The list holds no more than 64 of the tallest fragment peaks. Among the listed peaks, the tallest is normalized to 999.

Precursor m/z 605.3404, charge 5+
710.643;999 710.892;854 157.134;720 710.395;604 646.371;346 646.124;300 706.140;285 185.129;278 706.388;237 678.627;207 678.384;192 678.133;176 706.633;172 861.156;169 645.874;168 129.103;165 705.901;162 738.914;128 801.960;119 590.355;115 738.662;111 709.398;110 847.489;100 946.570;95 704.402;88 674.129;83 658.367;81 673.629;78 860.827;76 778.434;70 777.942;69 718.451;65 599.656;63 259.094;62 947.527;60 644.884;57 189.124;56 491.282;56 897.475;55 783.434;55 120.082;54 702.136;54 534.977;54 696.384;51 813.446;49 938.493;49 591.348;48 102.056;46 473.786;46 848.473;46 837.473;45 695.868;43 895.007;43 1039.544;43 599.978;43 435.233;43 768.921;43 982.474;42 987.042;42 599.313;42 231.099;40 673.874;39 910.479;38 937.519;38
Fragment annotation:
ion	m/z
y5+	491.282
y6+ +V	590.355
y7+ +K	718.451
y8+ +E	847.489
y9+ +V	946.570
y9++	473.786
y13++	644.884
y14++ +E	709.398
y16++ +GK	801.960
y16+++	534.977
y17++ +A	837.473
y20++ +ANN	987.042
y20+++	658.367
y25+++	860.827
b2+ +AL	185.129
b8+	937.519
b13++	710.892
y1-H2O+	129.103
a2+	157.134
immonium E	102.056
y25+++ isotope	861.156
Ranking:
- ALEEPLRQIANNAGKEGSVVVEKVLSSGK (prob. 90%)
Elemental formula: C130H224N38O44
Calculated monoisotopic mass: 3021.6459 Da
Bond coverage: 13 of 28
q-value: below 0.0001
Species: Acididesulfobacillus acetoxydans
Stretches of unproven order: A1-L2, P5-Q8, A10-N12, G14-K15, G17-V20, L25-K29

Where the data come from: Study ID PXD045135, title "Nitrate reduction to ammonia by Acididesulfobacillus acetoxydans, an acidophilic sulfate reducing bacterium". This sample is of Acididesulfobacillus acetoxydans origin. Sample conditions: strain: DSM 29876; material: cells; medium: anoxic basal medium with glycerol and yeast extract; time: mid-exponential phase; treatment: sulfate as electron acceptor (20 mM sulfate). Protease for the digest: trypsin. The fragmentation method was HCD, and the measurements were made on Orbitrap Exploris 480.